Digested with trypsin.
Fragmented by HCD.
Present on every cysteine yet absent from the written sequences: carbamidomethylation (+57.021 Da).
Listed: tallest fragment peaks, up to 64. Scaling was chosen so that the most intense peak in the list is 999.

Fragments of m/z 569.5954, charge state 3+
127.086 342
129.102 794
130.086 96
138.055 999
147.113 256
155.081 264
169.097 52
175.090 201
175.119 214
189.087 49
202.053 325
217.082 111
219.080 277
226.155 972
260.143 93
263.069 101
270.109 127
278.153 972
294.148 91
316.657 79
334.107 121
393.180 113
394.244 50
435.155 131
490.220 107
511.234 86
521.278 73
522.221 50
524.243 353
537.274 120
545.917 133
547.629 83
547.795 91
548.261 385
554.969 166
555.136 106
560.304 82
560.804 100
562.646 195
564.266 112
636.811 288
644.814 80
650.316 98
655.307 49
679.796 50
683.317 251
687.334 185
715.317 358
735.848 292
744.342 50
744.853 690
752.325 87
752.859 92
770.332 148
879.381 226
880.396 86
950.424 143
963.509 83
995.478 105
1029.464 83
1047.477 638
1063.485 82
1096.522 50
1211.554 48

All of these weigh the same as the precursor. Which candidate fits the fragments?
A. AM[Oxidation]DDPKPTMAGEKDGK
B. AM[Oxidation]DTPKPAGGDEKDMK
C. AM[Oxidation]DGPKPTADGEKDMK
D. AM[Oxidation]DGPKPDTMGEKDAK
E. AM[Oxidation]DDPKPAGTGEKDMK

Candidate B.

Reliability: 99%
Annotated peaks:
mz,ion
129.102,y1-H2O
130.086,y1-NH3
147.113,y1
155.081,b2-CH4SO
169.097,PA internal
189.087,DT-CO internal
217.082,DT internal
219.080,b2
226.155,PK internal
260.143,y2-H2O
263.069,M[Oxidation]D internal
270.109,b3-CH4SO
278.153,y2
316.657,y5-H2O++
334.107,b3
393.180,y3
394.244,PKPA internal
435.155,b4
521.278,y4
524.243,y10++
545.917,y15+++
548.261,parent-CH4SO+++
636.811,y12++
650.316,y5
687.334,y13++
715.317,b14++
735.848,y14-H2O++
744.853,y14++
879.381,y8
950.424,y9
1029.464,y10-H2O
1047.477,y10